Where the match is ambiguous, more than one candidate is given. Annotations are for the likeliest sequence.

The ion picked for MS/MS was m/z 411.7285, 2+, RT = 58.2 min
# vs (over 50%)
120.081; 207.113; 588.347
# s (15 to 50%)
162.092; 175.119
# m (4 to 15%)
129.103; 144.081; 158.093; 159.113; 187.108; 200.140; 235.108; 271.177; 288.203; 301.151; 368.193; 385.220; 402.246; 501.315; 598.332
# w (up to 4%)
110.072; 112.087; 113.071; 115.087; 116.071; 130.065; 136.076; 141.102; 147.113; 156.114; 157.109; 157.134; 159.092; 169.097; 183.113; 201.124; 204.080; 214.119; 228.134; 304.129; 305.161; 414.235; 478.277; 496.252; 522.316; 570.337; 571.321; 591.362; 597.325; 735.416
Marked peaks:
- y1, 175.12
- y2, 288.20
- y3, 402.25
- y4, 501.32
- y5, 588.35
- y6, 735.42
- b2, 235.11
- y1-18, 157.11
- y1-17, 158.09
- y2-17, 271.18
- y3-17, 385.22
- y5-18, 570.34
- y5-17, 571.32
- b3-18, 304.13
- a2, 207.11
- SV-28 internal, 159.11
- SV-18 internal, 169.10
- SV internal, 187.11
- NL-28 internal, 200.14
- VN internal, 214.12
- NL internal, 228.13
- SVN internal, 301.15
- SVNL internal, 414.24
- immonium R-17, 112.09
- immonium F, 120.08
Proposed sequence: SFSVNLR
Confidence in the match: 0.99
Modified residues: none; Monoisotopic mass: 821.4396 Da; Matched intensity: 81%; From protein: Carbonyl reductase [NADPH] 2 (Cbr2, P08074); Protein's organism: Mus musculus; Observed mass: 821.442 Da

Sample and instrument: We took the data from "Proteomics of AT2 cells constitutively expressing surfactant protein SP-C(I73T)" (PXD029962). The sample originates from Mus musculus. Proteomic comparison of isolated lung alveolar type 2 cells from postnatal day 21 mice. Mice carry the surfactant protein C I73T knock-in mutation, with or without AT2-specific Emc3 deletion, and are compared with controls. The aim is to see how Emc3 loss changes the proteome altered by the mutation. Experimental condition: strain: C57BL/6J; material: isolated lung alveolar type 2 cells; genotype: wild type (WT/CreERT). Enzymatic digestion was performed using trypsin. Fragment spectra were generated by HCD and measured on Q Exactive HF.